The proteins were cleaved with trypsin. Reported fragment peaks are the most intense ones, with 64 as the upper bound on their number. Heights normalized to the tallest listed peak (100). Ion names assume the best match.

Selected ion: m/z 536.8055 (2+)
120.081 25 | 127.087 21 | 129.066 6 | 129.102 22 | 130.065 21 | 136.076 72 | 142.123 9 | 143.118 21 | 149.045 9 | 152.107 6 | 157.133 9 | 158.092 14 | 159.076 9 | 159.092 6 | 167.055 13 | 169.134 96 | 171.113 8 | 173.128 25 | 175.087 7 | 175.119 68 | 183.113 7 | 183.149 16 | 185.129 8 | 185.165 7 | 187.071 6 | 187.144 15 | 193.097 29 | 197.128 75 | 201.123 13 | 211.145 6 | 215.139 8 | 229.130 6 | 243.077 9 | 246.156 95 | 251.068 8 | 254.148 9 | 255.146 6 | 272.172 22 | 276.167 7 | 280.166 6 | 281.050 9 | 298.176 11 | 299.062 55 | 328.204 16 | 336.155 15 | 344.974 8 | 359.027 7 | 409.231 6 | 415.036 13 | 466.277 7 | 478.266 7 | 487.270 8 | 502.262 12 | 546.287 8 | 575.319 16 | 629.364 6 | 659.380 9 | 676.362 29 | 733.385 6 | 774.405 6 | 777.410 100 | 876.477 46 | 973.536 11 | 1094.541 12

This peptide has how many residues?
10 residues.

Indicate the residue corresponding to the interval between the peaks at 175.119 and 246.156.
The spacing of 71.037 matches alanine (A), whose residue mass is 71.037.

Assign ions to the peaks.
175.119 y(1), 246.156 y(2), 575.319 y(5), 676.362 y(6), 777.410 y(7), 876.477 y(8), 973.536 y(9), 487.270 y(9) 2+, 197.128 b(2), 158.092 y(1)-NH3, 229.130 y(2)-NH3, 478.266 y(9)-H2O 2+, 169.134 a(2), 159.076 int(DA-CO), 173.128 int(VT-CO), 183.113 int(VT-H2O), 187.071 int(DA), 187.144 int(TI-CO), 201.123 int(VT), 215.139 int(TI), 280.166 int(PVT-H2O), 298.176 int(PVT)

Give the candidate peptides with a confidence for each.
1. VPVTTTIDAR: 99%

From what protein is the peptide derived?
Condensation domain-containing protein (PTSG_09599, F2ULG6, Salpingoeca rosetta), residues 448 to 457 (not unique: other genes encoding it, 1).

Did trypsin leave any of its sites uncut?
There are none.

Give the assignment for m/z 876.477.
m/z 876.477, ion y(8), the last 8 residues (VTTTIDAR), charge 1+.